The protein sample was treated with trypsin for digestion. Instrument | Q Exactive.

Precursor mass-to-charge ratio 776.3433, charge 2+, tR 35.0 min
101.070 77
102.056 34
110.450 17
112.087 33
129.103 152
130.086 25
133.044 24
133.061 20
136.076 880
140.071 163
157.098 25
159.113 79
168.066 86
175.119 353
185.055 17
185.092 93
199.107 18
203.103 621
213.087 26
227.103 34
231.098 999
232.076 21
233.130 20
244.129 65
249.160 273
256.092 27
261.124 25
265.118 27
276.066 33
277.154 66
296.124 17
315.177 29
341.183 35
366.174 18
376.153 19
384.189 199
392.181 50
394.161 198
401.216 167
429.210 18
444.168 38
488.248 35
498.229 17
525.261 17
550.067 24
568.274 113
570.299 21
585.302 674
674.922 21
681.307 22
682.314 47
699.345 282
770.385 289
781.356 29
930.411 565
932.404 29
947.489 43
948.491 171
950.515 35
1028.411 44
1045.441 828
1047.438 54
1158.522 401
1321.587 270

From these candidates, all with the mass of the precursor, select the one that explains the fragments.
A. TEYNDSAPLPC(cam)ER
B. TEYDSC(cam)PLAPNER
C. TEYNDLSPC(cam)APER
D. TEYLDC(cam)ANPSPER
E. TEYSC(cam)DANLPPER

Which one? D, TEYLDC(cam)ANPSPER. The b and y ion matches total 5 for A, 5 for B, 6 for C, 12 for D and 6 for E.

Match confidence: near certain, 99%
Explained peaks: 175.119 -> y1 +R, 401.216 -> y3 +PE, 488.248 -> y4 +S, 585.302 -> y5 +P, 699.345 -> y6 +N, 770.385 -> y7 +A, 930.411 -> y8 +C(cam), 1045.441 -> y9 +D, 1158.522 -> y10 +L, 1321.587 -> y11 +Y, 231.098 -> b2 +TE, 394.161 -> b3 +Y, 384.189 -> y3-17, 568.274 -> y5-17, 682.314 -> y6-17, 1028.411 -> y9-17, 213.087 -> b2-18, 376.153 -> b3-18, 203.103 -> a2, 157.098 -> int(PS-28), 185.092 -> int(PS), 199.107 -> int(PE-28), 227.103 -> int(PE), 232.076 -> int(C(cam)A), 249.160 -> int(YL-28), 276.066 -> int(DC(cam)), 277.154 -> int(YL), 392.181 -> int(YLD), 102.056 -> immonium E, 112.087 -> immonium R-17, 133.044 -> immonium C(cam), 136.076 -> immonium Y